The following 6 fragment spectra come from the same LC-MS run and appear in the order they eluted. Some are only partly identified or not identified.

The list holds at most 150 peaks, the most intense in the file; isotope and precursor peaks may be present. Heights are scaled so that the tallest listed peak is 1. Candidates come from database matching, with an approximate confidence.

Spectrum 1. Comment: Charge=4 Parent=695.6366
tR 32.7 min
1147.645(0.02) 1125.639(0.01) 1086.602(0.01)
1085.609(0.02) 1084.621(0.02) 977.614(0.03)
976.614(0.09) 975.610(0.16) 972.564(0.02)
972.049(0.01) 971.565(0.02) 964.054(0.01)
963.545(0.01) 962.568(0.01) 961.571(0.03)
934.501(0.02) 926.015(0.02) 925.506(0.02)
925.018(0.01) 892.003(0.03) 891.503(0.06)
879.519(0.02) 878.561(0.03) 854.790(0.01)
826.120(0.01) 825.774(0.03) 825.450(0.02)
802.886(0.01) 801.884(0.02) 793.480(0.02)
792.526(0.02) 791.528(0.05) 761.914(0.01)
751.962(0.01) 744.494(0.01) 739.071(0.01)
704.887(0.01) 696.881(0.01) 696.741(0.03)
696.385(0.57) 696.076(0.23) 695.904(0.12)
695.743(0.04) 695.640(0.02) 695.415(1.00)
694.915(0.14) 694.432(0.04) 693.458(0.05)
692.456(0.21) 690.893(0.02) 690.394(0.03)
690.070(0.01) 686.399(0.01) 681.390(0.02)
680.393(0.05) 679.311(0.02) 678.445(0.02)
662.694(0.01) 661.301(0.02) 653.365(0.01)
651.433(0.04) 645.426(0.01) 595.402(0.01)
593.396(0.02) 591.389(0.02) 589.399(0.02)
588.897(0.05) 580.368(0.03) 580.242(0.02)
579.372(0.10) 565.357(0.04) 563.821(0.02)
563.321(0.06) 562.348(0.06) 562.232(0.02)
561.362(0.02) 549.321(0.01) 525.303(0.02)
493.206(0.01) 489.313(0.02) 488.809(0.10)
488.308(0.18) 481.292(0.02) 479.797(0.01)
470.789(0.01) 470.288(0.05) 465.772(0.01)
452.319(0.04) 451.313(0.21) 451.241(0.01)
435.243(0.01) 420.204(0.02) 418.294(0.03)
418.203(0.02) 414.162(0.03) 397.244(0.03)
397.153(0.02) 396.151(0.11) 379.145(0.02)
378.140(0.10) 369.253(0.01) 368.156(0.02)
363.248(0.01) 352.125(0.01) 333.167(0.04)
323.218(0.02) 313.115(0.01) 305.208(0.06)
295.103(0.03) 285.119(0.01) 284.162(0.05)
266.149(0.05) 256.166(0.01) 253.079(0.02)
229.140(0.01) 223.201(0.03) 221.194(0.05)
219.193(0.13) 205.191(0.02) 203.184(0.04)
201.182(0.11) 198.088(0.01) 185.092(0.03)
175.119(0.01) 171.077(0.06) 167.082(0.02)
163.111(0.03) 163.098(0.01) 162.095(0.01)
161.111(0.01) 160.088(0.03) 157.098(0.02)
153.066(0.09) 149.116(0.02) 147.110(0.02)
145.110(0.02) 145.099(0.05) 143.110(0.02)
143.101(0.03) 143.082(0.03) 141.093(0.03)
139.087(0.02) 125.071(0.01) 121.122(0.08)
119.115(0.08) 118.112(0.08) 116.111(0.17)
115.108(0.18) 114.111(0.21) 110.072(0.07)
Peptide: (+304.21)-LGGIVK(+304.21)PNDGEC(+57.02)HLN(+0.98)NK(+304.21) as its M+1 isotope
Posterior probability: 50%
Annotation:
* 451.313 = y1 +K(+304.21)
* 565.357 = y2 +N
* 680.393 = y3 +N(+0.98)
* 793.480 = y4 +L
* 397.244 = y4++
* 465.772 = y5++ +H
* 801.884 = y11++
* 418.294 = b1 +(+304.21)-L
* 645.426 = b4 +GGI
* 744.494 = b5 +V
* 588.897 = b6++ +K(+304.21)
* 751.962 = b9++ +PND
* 925.018 = b12++ +GEC(+57.02)
* 662.694 = b13+++ +H
* 110.072 = imm H
* 114.111 = reporter ion
* 115.108 = reporter ion
* 116.111 = reporter ion
* 118.112 = reporter ion
* 119.115 = reporter ion
* 121.122 = reporter ion
* 452.319 = y1 isotope
* 589.399 = b6++ isotope

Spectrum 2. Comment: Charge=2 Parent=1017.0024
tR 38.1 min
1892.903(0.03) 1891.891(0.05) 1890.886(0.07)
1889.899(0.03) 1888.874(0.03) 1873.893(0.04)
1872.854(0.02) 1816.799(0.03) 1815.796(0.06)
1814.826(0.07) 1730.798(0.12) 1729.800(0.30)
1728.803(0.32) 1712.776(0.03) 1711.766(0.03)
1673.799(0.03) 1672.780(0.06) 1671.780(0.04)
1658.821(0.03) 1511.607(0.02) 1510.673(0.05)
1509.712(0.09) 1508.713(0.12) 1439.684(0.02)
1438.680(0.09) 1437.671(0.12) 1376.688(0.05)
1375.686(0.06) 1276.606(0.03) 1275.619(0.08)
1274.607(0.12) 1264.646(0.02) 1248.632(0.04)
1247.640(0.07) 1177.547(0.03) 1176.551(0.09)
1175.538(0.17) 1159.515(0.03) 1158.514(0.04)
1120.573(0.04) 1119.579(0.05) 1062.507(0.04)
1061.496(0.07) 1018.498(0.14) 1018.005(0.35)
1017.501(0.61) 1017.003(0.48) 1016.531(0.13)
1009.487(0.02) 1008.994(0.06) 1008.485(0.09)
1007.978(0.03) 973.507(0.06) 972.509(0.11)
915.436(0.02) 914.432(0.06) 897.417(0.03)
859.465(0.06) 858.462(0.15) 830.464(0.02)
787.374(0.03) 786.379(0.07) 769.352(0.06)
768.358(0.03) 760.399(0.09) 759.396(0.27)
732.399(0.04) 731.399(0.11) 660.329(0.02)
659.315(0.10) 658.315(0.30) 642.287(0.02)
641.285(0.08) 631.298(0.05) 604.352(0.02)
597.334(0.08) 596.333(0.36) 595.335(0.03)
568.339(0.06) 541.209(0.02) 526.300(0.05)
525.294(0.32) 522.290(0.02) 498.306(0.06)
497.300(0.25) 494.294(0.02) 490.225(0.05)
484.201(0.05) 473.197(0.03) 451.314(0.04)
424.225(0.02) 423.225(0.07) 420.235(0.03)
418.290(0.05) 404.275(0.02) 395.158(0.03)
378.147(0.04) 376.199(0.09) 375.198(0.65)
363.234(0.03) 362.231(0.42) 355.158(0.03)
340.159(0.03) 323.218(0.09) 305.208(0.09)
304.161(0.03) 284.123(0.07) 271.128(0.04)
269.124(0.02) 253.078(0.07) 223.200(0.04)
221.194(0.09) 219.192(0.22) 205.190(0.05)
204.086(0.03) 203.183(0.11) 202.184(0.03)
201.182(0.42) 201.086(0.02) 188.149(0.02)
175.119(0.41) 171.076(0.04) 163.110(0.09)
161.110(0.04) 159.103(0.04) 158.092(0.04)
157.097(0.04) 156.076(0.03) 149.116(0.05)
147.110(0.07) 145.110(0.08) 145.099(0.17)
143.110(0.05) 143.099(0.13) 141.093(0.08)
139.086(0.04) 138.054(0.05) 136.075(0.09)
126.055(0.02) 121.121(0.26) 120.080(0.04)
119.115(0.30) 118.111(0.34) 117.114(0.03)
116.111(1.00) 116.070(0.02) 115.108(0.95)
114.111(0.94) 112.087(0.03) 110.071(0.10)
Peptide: (+304.21)-GYAYVNFQQPADAER
Posterior probability: 99%
Mods: an iTRAQ 8-plex tag on the N-terminus | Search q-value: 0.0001 | Peptide ends: one end was not made by the enzyme | Order taken from the database: P10-A11
Annotation:
* 175.119 = y1 +R
* 304.161 = y2 +E
* 375.198 = y3 +A
* 490.225 = y4 +D
* 658.315 = y6 +PA
* 786.379 = y7 +Q
* 914.432 = y8 +Q
* 1061.496 = y9 +F
* 1175.538 = y10 +N
* 1274.607 = y11 +V
* 1437.671 = y12 +Y
* 1508.713 = y13 +A
* 1671.780 = y14 +Y
* 362.231 = b1 +(+304.21)-G
* 525.294 = b2 +Y
* 596.333 = b3 +A
* 759.396 = b4 +Y
* 858.462 = b5 +V
* 972.509 = b6 +N
* 1119.579 = b7 +F
* 1247.640 = b8 +Q
* 1375.686 = b9 +Q
* 1658.821 = b12 +PAD
* 158.092 = y1-NH3
* 473.197 = y4-NH3
* 641.285 = y6-NH3
* 768.358 = y7-H2O
* 769.352 = y7-NH3
* 1158.514 = y10-NH3
* 497.300 = a2
* 568.339 = a3
* 731.399 = a4
* 830.464 = a5
* 1008.485 = precursor-NH3++
* 1017.003 = precursor++
* 201.086 = int(AE)
* 284.123 = int(PAD)
* 355.158 = int(PADA)
* 484.201 = int(PADAE)
* 112.087 = imm R-NH3
* 136.075 = imm Y
* 114.111 = reporter ion
* 115.108 = reporter ion
* 116.111 = reporter ion
* 117.114 = reporter ion
* 118.111 = reporter ion
* 119.115 = reporter ion
* 121.121 = reporter ion
* 363.234 = b1 isotope
* 376.199 = y3 isotope
* 498.306 = a2 isotope
* 526.300 = b2 isotope
* 597.334 = b3 isotope
* 642.287 = y6-NH3 isotope
* 659.315 = y6 isotope
* 732.399 = a4 isotope
* 760.399 = b4 isotope
* 859.465 = b5 isotope
* 915.436 = y8 isotope
* 973.507 = b6 isotope
* 1008.994 = precursor-NH3++ isotope
* 1009.487 = precursor-NH3++ 2nd isotope
* 1017.501 = precursor++ isotope
* 1018.005 = precursor++ 2nd isotope
* 1018.498 = precursor++ 3rd isotope
* 1062.507 = y9 isotope
* 1120.573 = b7 isotope
* 1159.515 = y10-NH3 isotope
* 1176.551 = y10 isotope
* 1177.547 = y10 2nd isotope
* 1275.619 = y11 isotope
* 1376.688 = b9 isotope
* 1438.680 = y12 isotope
* 1439.684 = y12 2nd isotope
* 1509.712 = y13 isotope
* 1672.780 = y14 isotope

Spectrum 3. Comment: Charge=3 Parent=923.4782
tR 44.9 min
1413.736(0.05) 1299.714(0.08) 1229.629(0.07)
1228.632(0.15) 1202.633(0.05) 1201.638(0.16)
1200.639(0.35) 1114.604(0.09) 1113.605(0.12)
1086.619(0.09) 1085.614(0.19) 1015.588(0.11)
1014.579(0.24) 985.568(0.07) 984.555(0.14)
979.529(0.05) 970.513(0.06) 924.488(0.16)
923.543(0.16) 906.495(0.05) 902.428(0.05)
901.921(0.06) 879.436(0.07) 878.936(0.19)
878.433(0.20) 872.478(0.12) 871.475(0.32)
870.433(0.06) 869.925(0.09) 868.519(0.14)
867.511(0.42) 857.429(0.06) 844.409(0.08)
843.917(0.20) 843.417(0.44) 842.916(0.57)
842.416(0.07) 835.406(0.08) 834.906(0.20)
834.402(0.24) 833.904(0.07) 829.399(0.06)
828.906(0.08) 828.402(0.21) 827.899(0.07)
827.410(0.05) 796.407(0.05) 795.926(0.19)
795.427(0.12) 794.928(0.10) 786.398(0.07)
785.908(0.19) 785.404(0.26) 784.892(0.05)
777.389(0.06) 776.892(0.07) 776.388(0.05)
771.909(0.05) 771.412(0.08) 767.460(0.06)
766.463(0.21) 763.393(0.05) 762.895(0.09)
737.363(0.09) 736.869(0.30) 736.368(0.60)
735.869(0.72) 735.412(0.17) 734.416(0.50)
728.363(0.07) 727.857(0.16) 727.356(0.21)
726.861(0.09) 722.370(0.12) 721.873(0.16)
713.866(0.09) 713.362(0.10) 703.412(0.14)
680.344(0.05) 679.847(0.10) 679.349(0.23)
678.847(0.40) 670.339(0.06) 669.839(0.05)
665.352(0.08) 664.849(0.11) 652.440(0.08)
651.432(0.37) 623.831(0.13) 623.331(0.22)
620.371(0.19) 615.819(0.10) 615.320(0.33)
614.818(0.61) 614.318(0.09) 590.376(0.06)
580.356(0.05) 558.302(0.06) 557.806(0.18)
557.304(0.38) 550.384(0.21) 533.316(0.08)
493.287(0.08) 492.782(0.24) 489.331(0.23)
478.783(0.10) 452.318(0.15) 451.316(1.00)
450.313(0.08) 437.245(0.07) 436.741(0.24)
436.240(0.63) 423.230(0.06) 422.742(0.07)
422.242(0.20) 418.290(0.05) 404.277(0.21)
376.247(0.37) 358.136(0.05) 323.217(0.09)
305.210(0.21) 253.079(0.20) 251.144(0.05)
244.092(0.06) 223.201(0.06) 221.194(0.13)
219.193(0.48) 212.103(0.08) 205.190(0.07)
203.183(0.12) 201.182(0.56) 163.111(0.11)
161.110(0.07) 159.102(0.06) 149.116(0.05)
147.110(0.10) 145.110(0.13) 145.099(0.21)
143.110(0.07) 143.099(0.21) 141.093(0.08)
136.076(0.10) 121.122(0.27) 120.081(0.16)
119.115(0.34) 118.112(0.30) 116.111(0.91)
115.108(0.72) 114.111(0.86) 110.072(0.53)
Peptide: (+304.21)-ALMNH(+15.99)LEDQ(-17.03)NVDAFTDTVK(+304.21)
Posterior probability: 75%
Annotation:
* 451.316 = y1 +K(+304.21)
* 550.384 = y2 +V
* 651.432 = y3 +T
* 766.463 = y4 +D
* 867.511 = y5 +T
* 1014.579 = y6 +F
* 1085.614 = y7 +A
* 1200.639 = y8 +D
* 1299.714 = y9 +V
* 1413.736 = y10 +N
* 762.895 = y11++ +Q(-17.03)
* 376.247 = b1 +(+304.21)-A
* 489.331 = b2 +L
* 620.371 = b3 +M
* 734.416 = b4 +N
* 784.892 = b11++
* 842.416 = b12++ +D
* 776.388 = b11-NH3++
* 833.904 = b12-NH3++
* 110.072 = imm H
* 305.210 = tag ion
* 114.111 = reporter ion
* 115.108 = reporter ion
* 116.111 = reporter ion
* 118.112 = reporter ion
* 119.115 = reporter ion
* 121.122 = reporter ion
* 452.318 = y1 isotope
* 652.440 = y3 isotope
* 763.393 = y11++ isotope
* 767.460 = y4 isotope
* 776.892 = b11-NH3++ isotope
* 777.389 = b11-NH3++ 2nd isotope
* 868.519 = y5 isotope
* 1015.588 = y6 isotope
* 1086.619 = y7 isotope
* 1201.638 = y8 isotope
* 1202.633 = y8 2nd isotope

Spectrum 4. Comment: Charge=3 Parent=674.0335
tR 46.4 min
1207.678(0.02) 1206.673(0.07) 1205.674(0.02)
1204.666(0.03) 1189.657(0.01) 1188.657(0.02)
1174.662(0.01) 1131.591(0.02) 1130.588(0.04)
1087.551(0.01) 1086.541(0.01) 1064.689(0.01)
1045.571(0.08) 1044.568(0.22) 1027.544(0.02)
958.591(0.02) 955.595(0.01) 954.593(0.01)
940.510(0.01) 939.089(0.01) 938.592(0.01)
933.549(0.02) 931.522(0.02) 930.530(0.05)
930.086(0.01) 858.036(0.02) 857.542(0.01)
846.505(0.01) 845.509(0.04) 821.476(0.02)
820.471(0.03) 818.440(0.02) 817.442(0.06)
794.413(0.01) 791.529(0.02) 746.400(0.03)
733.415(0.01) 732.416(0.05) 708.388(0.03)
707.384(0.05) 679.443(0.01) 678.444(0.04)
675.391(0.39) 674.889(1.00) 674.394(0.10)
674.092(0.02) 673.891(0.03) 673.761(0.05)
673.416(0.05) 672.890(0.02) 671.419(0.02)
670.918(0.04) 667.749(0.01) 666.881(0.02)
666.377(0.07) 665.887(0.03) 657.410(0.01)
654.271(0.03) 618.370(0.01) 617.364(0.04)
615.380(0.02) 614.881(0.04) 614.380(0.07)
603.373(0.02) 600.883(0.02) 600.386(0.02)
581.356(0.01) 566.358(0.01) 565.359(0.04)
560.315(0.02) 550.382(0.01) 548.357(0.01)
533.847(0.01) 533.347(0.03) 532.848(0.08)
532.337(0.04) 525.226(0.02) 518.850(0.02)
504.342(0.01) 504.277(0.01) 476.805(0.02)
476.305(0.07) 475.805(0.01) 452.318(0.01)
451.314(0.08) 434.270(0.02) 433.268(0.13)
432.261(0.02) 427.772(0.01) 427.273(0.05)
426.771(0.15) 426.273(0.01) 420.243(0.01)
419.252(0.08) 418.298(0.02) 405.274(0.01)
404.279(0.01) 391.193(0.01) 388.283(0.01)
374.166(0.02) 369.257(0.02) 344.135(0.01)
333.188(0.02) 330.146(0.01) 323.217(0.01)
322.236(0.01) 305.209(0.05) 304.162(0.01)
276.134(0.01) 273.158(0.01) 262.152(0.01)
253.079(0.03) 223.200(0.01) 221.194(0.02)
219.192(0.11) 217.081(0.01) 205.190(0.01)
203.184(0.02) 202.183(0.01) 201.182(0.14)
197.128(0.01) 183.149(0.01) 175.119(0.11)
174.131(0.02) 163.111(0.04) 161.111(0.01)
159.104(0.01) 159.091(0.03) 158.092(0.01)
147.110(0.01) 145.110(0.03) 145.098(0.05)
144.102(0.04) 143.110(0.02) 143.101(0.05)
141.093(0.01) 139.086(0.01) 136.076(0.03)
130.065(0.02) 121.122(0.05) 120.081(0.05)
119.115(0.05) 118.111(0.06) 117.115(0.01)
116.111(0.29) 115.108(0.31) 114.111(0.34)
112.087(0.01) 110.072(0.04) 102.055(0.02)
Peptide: (+304.21)-QPPSNEELLFQVASR as its M+1 isotope
Posterior probability: 99%
Mods: an iTRAQ 8-plex tag on the N-terminus | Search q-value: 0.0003 | Order taken from the database: P2-E7
Annotation:
* 175.119 = y1 +R
* 262.152 = y2 +S
* 333.188 = y3 +A
* 432.261 = y4 +V
* 560.315 = y5 +Q
* 707.384 = y6 +F
* 820.471 = y7 +L
* 933.549 = y8 +L
* 433.268 = b1 +(+304.21)-Q
* 1086.541 = b7
* 158.092 = y1-NH3
* 1044.568 = y9-H2O
* 405.274 = a1
* 654.271 = int(PPSNEE)
* 102.055 = imm E
* 112.087 = imm R-NH3
* 114.111 = reporter ion
* 115.108 = reporter ion
* 116.111 = reporter ion
* 117.115 = reporter ion
* 118.111 = reporter ion
* 119.115 = reporter ion
* 121.122 = reporter ion
* 434.270 = b1 isotope
* 708.388 = y6 isotope
* 821.476 = y7 isotope
* 1045.571 = y9-H2O isotope
* 1087.551 = b7 isotope

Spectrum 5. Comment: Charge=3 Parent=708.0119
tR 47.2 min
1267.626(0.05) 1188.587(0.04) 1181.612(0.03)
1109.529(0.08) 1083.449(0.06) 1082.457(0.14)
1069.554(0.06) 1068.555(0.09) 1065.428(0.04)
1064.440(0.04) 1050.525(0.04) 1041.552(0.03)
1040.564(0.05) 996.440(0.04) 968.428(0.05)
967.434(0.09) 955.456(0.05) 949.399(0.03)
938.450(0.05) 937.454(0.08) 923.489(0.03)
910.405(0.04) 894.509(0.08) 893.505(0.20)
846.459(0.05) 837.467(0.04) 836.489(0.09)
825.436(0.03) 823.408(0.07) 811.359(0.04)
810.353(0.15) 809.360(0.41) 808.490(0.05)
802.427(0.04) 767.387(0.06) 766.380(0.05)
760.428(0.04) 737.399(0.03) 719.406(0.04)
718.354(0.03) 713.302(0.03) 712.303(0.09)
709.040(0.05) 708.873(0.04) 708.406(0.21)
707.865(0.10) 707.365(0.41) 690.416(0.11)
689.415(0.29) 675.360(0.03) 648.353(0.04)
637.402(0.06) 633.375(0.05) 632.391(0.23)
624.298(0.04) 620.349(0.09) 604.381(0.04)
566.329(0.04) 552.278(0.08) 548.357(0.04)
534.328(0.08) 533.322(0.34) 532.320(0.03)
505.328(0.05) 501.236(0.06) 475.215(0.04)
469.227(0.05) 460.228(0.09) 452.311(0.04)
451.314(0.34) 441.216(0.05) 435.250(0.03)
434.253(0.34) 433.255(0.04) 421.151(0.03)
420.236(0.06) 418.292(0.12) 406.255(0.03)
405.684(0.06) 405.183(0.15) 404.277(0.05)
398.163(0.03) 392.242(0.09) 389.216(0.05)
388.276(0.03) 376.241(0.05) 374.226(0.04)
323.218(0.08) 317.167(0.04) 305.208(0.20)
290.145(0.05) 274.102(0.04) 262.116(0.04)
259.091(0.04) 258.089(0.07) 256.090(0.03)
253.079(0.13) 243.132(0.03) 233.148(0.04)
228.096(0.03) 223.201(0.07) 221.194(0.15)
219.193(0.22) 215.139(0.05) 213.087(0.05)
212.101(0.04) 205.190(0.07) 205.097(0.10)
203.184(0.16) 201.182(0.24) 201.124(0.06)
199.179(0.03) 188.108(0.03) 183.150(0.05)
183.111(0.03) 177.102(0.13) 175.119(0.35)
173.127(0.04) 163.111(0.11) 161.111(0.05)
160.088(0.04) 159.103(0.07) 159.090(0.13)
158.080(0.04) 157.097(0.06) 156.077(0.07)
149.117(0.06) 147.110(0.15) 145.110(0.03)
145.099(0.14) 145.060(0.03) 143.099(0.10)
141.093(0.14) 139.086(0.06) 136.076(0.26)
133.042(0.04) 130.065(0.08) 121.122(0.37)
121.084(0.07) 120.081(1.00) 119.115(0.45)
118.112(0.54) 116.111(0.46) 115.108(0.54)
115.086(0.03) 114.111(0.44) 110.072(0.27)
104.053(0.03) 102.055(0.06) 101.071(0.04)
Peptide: (+304.21)-EVVGFGFN(+0.98)GTPC(+57.02)YVDR
Posterior probability: 90%
Mods: an iTRAQ 8-plex tag on the N-terminus, deamidation on N8 and carbamidomethylation on C12 | Order taken from the database: none
Annotation:
* 175.119 = y1 +R
* 290.145 = y2 +D
* 389.216 = y3 +V
* 552.278 = y4 +Y
* 712.303 = y5 +C(+57.02)
* 809.360 = y6 +P
* 405.183 = y6++
* 910.405 = y7 +T
* 967.434 = y8 +G
* 1082.457 = y9 +N(+0.98)
* 434.253 = b1 +(+304.21)-E
* 533.322 = b2 +V
* 632.391 = b3 +V
* 689.415 = b4 +G
* 836.489 = b5 +F
* 893.505 = b6 +G
* 1040.564 = b7 +F
* 475.215 = y8-H2O++
* 1064.440 = y9-H2O
* 1065.428 = y9-NH3
* 406.255 = a1
* 505.328 = a2
* 808.490 = a5
* 256.090 = int(N(+0.98)GT-H2O)
* 262.116 = int(GFG)
* 274.102 = int(N(+0.98)GT)
* 421.151 = int(PC(+57.02)Y)
* 102.055 = imm E
* 133.042 = imm C(cam)
* 136.076 = imm Y
* 114.111 = reporter ion
* 115.108 = reporter ion
* 116.111 = reporter ion
* 118.112 = reporter ion
* 119.115 = reporter ion
* 121.122 = reporter ion
* 405.684 = y6++ isotope
* 534.328 = b2 isotope
* 690.416 = b4 isotope
* 713.302 = y5 isotope
* 894.509 = b6 isotope

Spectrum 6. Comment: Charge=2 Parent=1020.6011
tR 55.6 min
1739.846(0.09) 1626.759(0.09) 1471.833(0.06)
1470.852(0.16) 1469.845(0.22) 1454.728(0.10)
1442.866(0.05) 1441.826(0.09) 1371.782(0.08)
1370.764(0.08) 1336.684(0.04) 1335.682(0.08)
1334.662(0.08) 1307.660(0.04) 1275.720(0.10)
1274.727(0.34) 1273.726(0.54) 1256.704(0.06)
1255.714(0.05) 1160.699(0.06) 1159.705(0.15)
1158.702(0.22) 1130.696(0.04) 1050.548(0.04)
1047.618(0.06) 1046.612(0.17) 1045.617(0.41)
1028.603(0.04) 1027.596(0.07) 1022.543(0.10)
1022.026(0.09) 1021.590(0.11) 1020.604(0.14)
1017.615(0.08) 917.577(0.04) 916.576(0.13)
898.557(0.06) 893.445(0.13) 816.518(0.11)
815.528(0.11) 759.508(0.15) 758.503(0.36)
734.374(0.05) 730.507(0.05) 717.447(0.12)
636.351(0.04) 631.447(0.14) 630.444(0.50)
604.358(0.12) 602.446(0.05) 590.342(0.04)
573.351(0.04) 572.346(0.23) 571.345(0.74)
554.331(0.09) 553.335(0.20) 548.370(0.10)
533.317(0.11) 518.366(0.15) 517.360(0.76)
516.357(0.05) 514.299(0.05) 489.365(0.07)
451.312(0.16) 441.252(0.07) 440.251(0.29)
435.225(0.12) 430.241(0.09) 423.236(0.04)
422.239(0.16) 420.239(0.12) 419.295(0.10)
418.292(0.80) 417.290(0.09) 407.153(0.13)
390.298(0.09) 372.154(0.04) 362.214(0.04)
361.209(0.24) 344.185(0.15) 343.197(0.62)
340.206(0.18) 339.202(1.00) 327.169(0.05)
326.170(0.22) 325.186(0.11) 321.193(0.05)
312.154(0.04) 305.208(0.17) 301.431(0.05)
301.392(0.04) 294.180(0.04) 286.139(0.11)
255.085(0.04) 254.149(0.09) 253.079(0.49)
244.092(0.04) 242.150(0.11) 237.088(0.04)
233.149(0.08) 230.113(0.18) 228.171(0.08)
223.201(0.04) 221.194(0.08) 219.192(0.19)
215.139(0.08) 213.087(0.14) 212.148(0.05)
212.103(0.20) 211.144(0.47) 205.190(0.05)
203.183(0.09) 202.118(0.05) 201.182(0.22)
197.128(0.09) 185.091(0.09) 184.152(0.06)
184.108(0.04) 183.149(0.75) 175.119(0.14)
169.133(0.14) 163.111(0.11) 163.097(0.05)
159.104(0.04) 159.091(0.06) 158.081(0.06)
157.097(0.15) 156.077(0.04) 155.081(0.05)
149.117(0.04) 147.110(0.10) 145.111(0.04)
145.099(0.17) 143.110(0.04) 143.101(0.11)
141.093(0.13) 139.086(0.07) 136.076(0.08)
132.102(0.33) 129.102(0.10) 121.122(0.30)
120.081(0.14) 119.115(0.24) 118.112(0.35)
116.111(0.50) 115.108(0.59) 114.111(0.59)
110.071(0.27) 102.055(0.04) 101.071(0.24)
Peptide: (+304.21)-LVIQGTEIDPVPIQTL
Posterior probability: 99%
Mods: an iTRAQ 8-plex tag on the N-terminus | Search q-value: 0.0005 | Peptide ends: one end was not made by the enzyme | Order taken from the database: P12-I13
Annotation:
* 132.102 = y1 +L
* 233.149 = y2 +T
* 361.209 = y3 +Q
* 571.345 = y5 +PI
* 418.292 = b1 +(+304.21)-L
* 517.360 = b2 +V
* 630.444 = b3 +I
* 758.503 = b4 +Q
* 815.528 = b5 +G
* 916.576 = b6 +T
* 1045.617 = b7 +E
* 1158.702 = b8 +I
* 1273.726 = b9 +D
* 1370.764 = b10 +P
* 1469.845 = b11 +V
* 215.139 = y2-H2O
* 343.197 = y3-H2O
* 344.185 = y3-NH3
* 553.335 = y5-H2O
* 898.557 = b6-H2O
* 1027.596 = b7-H2O
* 1255.714 = b9-H2O
* 1256.704 = b9-NH3
* 390.298 = a1
* 489.365 = a2
* 602.446 = a3
* 730.507 = a4
* 1017.615 = a7
* 169.133 = int(PV-CO)
* 183.149 = int(PI-CO)
* 185.091 = int(DP-CO)
* 197.128 = int(PV)
* 202.118 = int(QT-CO)
* 211.144 = int(PI)
* 212.103 = int(QT-H2O)
* 213.087 = int(DP)
* 230.113 = int(QT)
* 242.150 = int(IQ)
* 294.180 = int(PVP)
* 312.154 = int(DPV)
* 326.170 = int(IDP)
* 339.202 = int(PIQ)
* 440.251 = int(PIQT)
* 101.071 = imm Q
* 102.055 = imm E
* 114.111 = reporter ion
* 115.108 = reporter ion
* 116.111 = reporter ion
* 118.112 = reporter ion
* 119.115 = reporter ion
* 121.122 = reporter ion
* 184.152 = int(PI-CO) isotope
* 212.148 = int(PI) isotope
* 340.206 = int(PIQ) isotope
* 362.214 = y3 isotope
* 419.295 = b1 isotope
* 441.252 = int(PIQT) isotope
* 518.366 = b2 isotope
* 572.346 = y5 isotope
* 573.351 = y5 2nd isotope
* 631.447 = b3 isotope
* 759.508 = b4 isotope
* 917.577 = b6 isotope
* 1028.603 = b7-H2O isotope
* 1046.612 = b7 isotope
* 1047.618 = b7 2nd isotope
* 1159.705 = b8 isotope
* 1160.699 = b8 2nd isotope
* 1274.727 = b9 isotope
* 1275.720 = b9 2nd isotope
* 1470.852 = b11 isotope

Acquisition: The analysed material came from Penaeus vannamei. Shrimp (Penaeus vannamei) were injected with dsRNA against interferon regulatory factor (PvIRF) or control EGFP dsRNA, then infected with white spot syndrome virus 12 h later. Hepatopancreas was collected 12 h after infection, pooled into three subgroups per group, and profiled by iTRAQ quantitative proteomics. Conditions of this sample: material: hepatopancreas; treatment: white spot syndrome virus infection; time: 12 h post infection. For digestion, trypsin was used. Measurements were performed with Q Exactive HF as the instrument.